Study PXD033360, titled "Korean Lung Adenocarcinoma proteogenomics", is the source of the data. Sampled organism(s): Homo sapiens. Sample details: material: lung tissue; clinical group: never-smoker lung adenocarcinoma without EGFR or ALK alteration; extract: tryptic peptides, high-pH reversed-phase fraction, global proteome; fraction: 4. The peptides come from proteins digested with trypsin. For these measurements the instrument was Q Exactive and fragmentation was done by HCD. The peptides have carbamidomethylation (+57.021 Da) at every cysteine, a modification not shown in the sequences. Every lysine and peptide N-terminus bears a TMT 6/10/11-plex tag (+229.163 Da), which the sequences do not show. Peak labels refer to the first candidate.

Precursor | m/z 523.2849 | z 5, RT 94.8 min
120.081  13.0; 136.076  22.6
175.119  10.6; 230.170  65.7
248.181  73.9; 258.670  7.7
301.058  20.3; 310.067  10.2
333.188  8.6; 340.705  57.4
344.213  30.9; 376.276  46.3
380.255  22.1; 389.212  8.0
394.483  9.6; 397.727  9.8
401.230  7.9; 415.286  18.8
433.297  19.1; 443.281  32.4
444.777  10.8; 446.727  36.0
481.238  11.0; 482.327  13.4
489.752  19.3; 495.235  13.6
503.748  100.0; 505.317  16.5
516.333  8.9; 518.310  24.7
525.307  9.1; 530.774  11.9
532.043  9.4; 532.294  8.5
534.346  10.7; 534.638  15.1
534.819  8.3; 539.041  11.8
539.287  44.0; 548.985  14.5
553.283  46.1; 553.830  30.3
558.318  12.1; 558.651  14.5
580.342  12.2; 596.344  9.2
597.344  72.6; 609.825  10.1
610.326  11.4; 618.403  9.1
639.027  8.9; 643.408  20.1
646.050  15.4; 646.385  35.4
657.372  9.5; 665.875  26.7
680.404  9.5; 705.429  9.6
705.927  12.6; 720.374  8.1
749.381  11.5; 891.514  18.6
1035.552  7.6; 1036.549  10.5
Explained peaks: 597.344 y(9)^2+; 230.170 whole tag; 376.276 y(1); 443.281 b(2); 344.213 b(1); 553.830 y(8)^2+; 665.875 y(10)^2+; 518.310 y(7)^2+; 380.255 y(5)^2+; 643.408 y(4)-17; 415.286 a(2); 120.081 F immonium; 580.342 b(3); 444.777 y(6)^2+
Plausible peptides:
  NVHM[Oxidation]NDNVLHSAFEVGARK: 90%
PTMs: oxidation on M4; Chemical formula: C107[13C]8H184N32[15N]2O33S; Calculated monoisotopic mass: 2611.3695 Da; Error: +7.1 ppm; Explained intensity: 32%; Bonds covered: 10 of 18; Taxon: Homo sapiens